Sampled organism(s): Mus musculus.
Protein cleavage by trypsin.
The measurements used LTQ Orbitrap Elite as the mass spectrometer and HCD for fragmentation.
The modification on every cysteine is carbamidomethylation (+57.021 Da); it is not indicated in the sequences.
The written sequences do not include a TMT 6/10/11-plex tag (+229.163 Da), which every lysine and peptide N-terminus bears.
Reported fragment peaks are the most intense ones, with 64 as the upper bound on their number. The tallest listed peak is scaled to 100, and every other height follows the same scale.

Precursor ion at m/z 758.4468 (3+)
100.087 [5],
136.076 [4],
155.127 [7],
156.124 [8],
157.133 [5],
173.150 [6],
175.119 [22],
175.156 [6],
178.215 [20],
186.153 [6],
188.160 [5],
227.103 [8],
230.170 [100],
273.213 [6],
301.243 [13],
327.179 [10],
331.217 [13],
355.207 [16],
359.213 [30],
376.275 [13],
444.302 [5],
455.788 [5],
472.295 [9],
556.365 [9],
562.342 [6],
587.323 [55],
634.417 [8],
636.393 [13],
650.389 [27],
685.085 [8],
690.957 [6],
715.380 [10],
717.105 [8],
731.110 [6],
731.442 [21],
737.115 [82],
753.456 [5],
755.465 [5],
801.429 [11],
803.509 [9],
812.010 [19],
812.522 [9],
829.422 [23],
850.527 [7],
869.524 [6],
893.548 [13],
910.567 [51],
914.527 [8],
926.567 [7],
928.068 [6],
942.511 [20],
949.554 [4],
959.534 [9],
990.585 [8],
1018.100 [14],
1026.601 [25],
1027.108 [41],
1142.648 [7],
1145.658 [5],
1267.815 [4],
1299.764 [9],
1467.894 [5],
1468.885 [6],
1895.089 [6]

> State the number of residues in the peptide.
13 residues long.

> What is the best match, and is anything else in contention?
ELDQNLKPTKPM(+15.99)R
Chance of being right: 95%

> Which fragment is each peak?
175.119 -> y1, 230.170 -> intact tag, 331.217 -> a1, 355.207 -> y3-CH4SO, 359.213 -> b1, 444.302 -> a2, 472.295 -> b2, 556.365 -> internal KPT, 587.323 -> b3, 650.389 -> b7++, 715.380 -> b4, 737.115 -> p-CH4SO+++, 801.429 -> a5, 829.422 -> b5, 910.567 -> y6-CH4SO, 928.068 -> b10++, 942.511 -> b6, 949.554 -> y12-NH3++, 1299.764 -> b7

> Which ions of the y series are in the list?
y1.